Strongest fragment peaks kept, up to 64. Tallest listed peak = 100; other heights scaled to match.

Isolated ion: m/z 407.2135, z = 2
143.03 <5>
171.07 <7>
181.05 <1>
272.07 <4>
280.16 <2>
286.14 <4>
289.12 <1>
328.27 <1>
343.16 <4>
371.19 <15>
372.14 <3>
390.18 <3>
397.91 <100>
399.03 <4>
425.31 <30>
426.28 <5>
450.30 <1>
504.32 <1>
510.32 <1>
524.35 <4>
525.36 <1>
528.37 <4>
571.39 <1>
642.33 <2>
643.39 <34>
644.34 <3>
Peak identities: y4 (528.37) | y5 (643.39) | b2 (171.07) | b3 (286.14) | b5 (504.32) | y4-H2O (510.32) | a2 (143.03) | precursor-H2O++ (397.91) | y5 isotope (644.34)
Proposed sequence: AVDFAER(+6)
Match confidence: 99%
Modifications: a heavy SILAC label on R7
Molecular formula: C29[13C]6H54N10O12
Precursor mass error: +0.1 ppm
Explained intensity: 66%
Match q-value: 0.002
Neutral mass: 812.412 Da
Stretches of unproven order: A1-V2, F4-A5, E6-R7

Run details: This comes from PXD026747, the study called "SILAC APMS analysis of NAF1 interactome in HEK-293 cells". Organism: Homo sapiens. Sample conditions: strain: Flp-In T-REx 293; material: cells; time: 3 h induction. Proteins were digested with trypsin. Measured on LTQ Orbitrap Elite. Fragments were measured at unit resolution, so match them within 0.5 m/z.